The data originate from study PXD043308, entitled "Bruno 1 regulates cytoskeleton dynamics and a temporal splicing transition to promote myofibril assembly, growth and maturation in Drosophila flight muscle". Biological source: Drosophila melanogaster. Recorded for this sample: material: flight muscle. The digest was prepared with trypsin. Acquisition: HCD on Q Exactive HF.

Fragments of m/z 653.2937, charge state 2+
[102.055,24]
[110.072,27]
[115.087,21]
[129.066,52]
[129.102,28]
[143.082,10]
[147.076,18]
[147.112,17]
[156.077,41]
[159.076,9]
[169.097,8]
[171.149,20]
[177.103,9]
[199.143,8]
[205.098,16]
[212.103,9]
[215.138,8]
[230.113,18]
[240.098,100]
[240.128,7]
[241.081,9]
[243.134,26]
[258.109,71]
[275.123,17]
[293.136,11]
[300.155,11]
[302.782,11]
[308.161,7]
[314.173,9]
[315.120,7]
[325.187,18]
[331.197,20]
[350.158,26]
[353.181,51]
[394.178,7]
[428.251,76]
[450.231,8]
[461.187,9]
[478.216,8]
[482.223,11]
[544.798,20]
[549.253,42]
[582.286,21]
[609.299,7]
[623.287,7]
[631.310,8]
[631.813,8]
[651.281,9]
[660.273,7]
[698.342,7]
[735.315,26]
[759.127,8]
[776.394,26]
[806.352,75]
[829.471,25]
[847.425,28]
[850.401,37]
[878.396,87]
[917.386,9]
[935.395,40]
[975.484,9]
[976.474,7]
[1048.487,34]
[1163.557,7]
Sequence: EQLEAE(+57.02)AQGHH
Match probability: 0.90
Modified residues: carbamidomethylation on E6 | Molecular formula: C53H80N18O21 | Monoisotopic mass: 1304.5745 Da | Matched intensity: 49% | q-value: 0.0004 | Protein: ATP synthase subunit d, mitochondrial (ATPsynD, Q24251) | Residues: 168-178 | Taxon: Drosophila melanogaster | Precursor neutral mass: 1304.573 Da
Matched peaks:
[102.055,24] a1
[110.072,27] Imm-H
[115.087,21] none
[129.066,52] none
[129.102,28] none
[143.082,10] none
[147.076,18] none
[147.112,17] none
[156.077,41] y1
[159.076,9] none
[169.097,8] none
[171.149,20] none
[177.103,9] none
[199.143,8] none
[205.098,16] none
[212.103,9] none
[215.138,8] int. LE-28
[230.113,18] a2
[240.098,100] b2-18
[240.128,7] none
[241.081,9] b2-17
[243.134,26] int. LE
[258.109,71] b2
[275.123,17] y2-18
[293.136,11] y2
[300.155,11] none
[302.782,11] none
[308.161,7] none
[314.173,9] int. LEA
[315.120,7] none
[325.187,18] none
[331.197,20] none
[350.158,26] y3
[353.181,51] b3-18
[394.178,7] none
[428.251,76] none
[450.231,8] none
[461.187,9] y4-17
[478.216,8] y4
[482.223,11] b4-18
[544.798,20] none
[549.253,42] y5
[582.286,21] none
[609.299,7] none
[623.287,7] none
[631.310,8] none
[631.813,8] none
[651.281,9] none
[660.273,7] none
[698.342,7] none
[735.315,26] y6
[759.127,8] none
[776.394,26] none
[806.352,75] y7
[829.471,25] none
[847.425,28] none
[850.401,37] none
[878.396,87] none
[917.386,9] y8-18
[935.395,40] y8
[975.484,9] none
[976.474,7] none
[1048.487,34] y9
[1163.557,7] none